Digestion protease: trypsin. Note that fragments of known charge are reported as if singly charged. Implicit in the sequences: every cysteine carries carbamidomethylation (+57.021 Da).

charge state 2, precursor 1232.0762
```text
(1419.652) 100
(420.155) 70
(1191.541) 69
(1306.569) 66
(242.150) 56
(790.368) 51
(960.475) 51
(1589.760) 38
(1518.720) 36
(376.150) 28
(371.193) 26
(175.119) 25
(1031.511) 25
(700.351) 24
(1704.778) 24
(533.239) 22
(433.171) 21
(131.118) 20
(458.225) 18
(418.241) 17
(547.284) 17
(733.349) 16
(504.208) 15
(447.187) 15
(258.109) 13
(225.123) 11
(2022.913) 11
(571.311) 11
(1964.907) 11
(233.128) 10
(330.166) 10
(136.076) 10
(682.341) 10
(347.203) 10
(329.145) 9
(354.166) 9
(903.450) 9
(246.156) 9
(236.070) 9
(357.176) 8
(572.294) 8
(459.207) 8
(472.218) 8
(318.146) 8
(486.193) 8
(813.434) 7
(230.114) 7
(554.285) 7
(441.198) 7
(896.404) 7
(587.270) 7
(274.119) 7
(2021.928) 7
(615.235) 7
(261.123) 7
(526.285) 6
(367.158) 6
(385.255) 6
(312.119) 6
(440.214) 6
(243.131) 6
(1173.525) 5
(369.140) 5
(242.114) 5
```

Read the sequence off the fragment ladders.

The precursor is at m/z 1232.0762, its charge is 2+, and its neutral mass is 2462.138 Da.

y series | from C-terminus | start H2O + H+ (19.018):
y1 175.119: +156.101 = R
y2 246.156: +71.037 = A
y3 347.203: +101.047 = T
y4 418.241: +71.038 = A
y5 547.284: +129.043 = E
y(n) 733.349: +186.065 = possibly W, or A + D, or E + G
y(n) 790.368: +57.019 = G
y(n) 903.450: +113.082 = L/I
y(n) 960.475: +57.025 = G
y(n) 1031.511: +71.036 = A
y(n) 1191.541: +160.030 = C(+57.02)
y(n) 1306.569: +115.028 = D
y(n) 1419.652: +113.083 = L/I
y(n) 1518.720: +99.068 = V
y(n) 1589.760: +71.040 = A
y(n) 1704.778: +115.018 = D
y(n) 1964.907: +260.129 = possibly L/I + M(+15.99), or P + Y
y(n) 2021.928: +57.021 = G
The whole peptide (MH+) lies 441.22 above the last y ion, matching a gap, left open

Beginning at a proton (1.007), read the b ions from the N-terminus:
b2 242.150: +241.143 = possibly L/I + Q
b3 371.193: +129.043 = E

Across the two ladders, b 371.193 to the complement of y 2021.928: 71.03 = A

These steps get as far as [241.143 Da]EAG[260.129 Da]DAVLDCAGLG[186.065 Da]EATAR, leaving the gaps open. L is written for L/I.

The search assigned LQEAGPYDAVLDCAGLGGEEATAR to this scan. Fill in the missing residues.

The gap of 241.143 is LQ, calculated 241.143.
The gap of 260.129 is PY, calculated 260.116.
The gap of 186.065 is GE, calculated 186.064.
Calculated mass 2462.138 Da; observed 2462.138 Da.

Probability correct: 99%
Matched peaks:
136.076  imm(Y)
175.119  y1
225.123  b2-NH3
230.114  int QE-CO
233.128  int PY-CO
242.150  b2
246.156  y2
258.109  int QE
261.123  int PY
318.146  int GPY
329.145  int QEA
347.203  y3
354.166  b3-NH3
357.176  int LGGE
371.193  b3
376.150  int PYD
418.241  y4
433.171  int GPYD
447.187  int PYDA
547.284  y5
587.270  y12-H2O++
733.349  y7
790.368  y8
903.450  y9
960.475  y10
1031.511  y11
1173.525  y12-H2O
1191.541  y12
1306.569  y13
1419.652  y14
1518.720  y15
1589.760  y16
1704.778  y17
1964.907  y19
2021.928  y20